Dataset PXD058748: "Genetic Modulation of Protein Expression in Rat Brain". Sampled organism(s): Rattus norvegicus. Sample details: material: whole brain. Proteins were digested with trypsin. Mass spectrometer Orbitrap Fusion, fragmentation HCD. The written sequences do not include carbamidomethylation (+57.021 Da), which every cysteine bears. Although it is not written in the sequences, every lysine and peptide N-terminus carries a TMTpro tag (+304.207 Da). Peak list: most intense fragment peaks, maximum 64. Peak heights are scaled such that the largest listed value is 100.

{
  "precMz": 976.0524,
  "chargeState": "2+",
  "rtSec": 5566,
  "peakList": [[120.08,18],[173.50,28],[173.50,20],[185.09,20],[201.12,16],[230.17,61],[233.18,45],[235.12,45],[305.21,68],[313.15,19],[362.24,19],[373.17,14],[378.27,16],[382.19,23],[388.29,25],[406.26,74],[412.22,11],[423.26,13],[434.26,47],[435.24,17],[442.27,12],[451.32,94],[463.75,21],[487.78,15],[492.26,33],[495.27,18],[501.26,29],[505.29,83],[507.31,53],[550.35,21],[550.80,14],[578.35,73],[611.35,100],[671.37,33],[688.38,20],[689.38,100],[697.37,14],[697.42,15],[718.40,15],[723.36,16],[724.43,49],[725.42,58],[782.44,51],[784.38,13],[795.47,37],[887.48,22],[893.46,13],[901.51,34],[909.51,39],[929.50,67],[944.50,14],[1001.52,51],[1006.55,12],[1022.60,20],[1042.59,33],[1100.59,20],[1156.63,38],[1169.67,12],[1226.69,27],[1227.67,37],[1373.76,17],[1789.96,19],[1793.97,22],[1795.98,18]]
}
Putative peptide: TTAFGFLNALCK
Chance of being right: 0.99
Formula: C77[13C]14H145N17[15N]4O23S | Calculated mass: 1950.0894 Da | Precursor mass error: +0.4 ppm | Intensity explained: 50% | Backbone bonds with an ion: 11 of 11 | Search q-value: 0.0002
Peak assignments: Imm-F 120.08, cleaved tag 305.21, a1 378.27, b1 406.26, y1 451.32, b2 507.31, a3 550.35, b3 578.35, y2 611.35, a4 697.42, y3 724.43, b4 725.42, b5 782.44, y4 795.47, a6 901.51, y5 909.51, b6 929.50, y6 1022.60, b7 1042.59, b8 1156.63, y7 1169.67, y8 1226.69, b9 1227.67, y9 1373.76